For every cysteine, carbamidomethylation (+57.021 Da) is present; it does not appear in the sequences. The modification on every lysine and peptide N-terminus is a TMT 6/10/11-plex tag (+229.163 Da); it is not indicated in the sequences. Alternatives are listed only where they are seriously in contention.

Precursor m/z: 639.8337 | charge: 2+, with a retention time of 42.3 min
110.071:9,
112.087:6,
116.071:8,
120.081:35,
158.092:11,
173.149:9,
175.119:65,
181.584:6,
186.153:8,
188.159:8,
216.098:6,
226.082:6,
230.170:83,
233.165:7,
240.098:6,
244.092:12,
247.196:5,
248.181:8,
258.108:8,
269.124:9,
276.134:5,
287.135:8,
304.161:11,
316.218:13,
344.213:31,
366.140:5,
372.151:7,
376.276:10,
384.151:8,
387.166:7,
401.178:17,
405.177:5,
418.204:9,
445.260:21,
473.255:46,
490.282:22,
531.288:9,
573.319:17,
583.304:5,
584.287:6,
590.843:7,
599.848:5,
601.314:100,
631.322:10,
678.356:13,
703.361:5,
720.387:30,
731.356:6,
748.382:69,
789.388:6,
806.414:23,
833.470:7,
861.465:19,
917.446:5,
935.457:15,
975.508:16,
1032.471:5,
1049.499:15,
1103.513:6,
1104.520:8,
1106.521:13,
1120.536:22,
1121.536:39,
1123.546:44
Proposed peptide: NEQFLNER - 0.99
Calculated monoisotopic mass: 1277.6567 Da
Backbone bonds with an ion: 7 of 7
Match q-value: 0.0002
Neutral mass: 1277.653 Da
Fragment assignments: y1 175.119, y2 304.161, y3 418.204, y4 531.288, y5 678.356, y6 806.414, y7 935.457, b1 344.213, b2 473.255, b3 601.314, b4 748.382, b5 861.465, b6 975.508, y1-NH3 158.092, y2-NH3 287.135, y3-NH3 401.178, y6-NH3 789.388, y7-H2O 917.446, b3-H2O 583.304, b3-NH3 584.287, b4-NH3 731.356, a1 316.218, a2 445.260, a3 573.319, a4 720.387, a5 833.470, precursor-NH3(2+) 631.322, internal NE-CO 216.098, internal NE-H2O 226.082, internal EQ-H2O 240.098, internal NE 244.092, internal EQ 258.108, internal QF 276.134, internal EQF-H2O 387.166, internal EQF 405.177, immonium R-NH3 112.087, immonium F 120.081, cleaved tag 230.170

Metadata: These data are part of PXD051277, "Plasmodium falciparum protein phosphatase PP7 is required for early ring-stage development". Source organism: Plasmodium falciparum 3D7. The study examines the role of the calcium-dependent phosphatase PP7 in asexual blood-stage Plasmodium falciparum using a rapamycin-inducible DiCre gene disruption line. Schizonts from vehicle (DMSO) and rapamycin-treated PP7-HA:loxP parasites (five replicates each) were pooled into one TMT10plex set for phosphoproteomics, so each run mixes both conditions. Sample conditions: strain: 3D7 DiCre PP7-HA:loxP; material: schizonts (saponin-lysed parasite pellet); medium: RPMI 1640 with Albumax II in human erythrocytes; extract: SMOAC phosphopeptide enrichment, basic reversed-phase fractionation; tmt channels: vehicle (DMSO) vs rapamycin-induced PP7 disruption, 5 each; fraction: fraction 4. Proteins were subjected to digestion with trypsin. Precursors were fragmented using HCD; instrument: Orbitrap Eclipse.